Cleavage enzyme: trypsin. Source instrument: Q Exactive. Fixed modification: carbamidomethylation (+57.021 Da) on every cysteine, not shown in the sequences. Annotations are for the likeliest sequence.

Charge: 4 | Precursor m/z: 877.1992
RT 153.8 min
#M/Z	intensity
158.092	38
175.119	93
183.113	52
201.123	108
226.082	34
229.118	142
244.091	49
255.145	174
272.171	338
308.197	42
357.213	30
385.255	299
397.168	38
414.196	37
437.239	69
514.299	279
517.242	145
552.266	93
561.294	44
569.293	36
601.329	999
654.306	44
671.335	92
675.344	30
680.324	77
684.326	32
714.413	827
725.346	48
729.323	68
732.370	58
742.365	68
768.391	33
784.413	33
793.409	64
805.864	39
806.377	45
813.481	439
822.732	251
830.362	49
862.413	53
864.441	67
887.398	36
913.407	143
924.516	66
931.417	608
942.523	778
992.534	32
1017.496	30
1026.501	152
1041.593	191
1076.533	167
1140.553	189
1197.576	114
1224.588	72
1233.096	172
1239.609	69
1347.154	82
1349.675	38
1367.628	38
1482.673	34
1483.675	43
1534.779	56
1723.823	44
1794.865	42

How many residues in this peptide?
The peptide is 31 residues long.

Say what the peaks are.
- 175.119: y(1) +R
- 272.171: y(2) +P
- 385.255: y(3) +I
- 514.299: y(4) +E
- 601.329: y(5) +S
- 714.413: y(6) +I
- 813.481: y(7) +V
- 942.523: y(8) +E
- 1041.593: y(9) +V
- 357.213: b(3) +KDL
- 517.242: b(4) +C
- 729.323: b(6) +PD
- 830.362: b(7) +T
- 931.417: b(8) +T
- 684.326: b(12)^2
- 1482.673: b(13) +D
- 805.864: b(14)^2 +Q
- 1723.823: b(15) +I
- 862.413: b(15)^2
- 1794.865: b(16) +A
- 1026.501: b(18)^2 +KE
- 1140.553: b(20)^2 +VE
- 1197.576: b(21)^2 +N
- 1233.096: b(22)^2 +A
- 1347.154: b(24)^2 +VE
- 158.092: y(1)-NH3
- 255.145: y(2)-NH3
- 924.516: y(8)-H2O
- 913.407: b(8)-H2O
- 1017.496: b(18)-H2O^2
- 1224.588: b(22)-NH3^2
- 183.113: internal IS-H2O
- 201.123: internal IS
- 229.118: internal DL
- 244.091: internal DQ
- 308.197: internal PPI
- 414.196: internal VENA
- 437.239: internal PPIE
- 552.266: internal PPIED
- 680.324: internal PPIEDQ
- 1483.675: b(13) iso1

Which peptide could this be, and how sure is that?
1. KDLCPDTTPPIEDQIAKEVENAVEVISEIPR (firm)

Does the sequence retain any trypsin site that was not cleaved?
2 skipped, after K1 and K17.

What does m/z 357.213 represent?
The annotation at m/z 357.213 is b(3), which stands for the first 3 residues (KDL), charge 1+.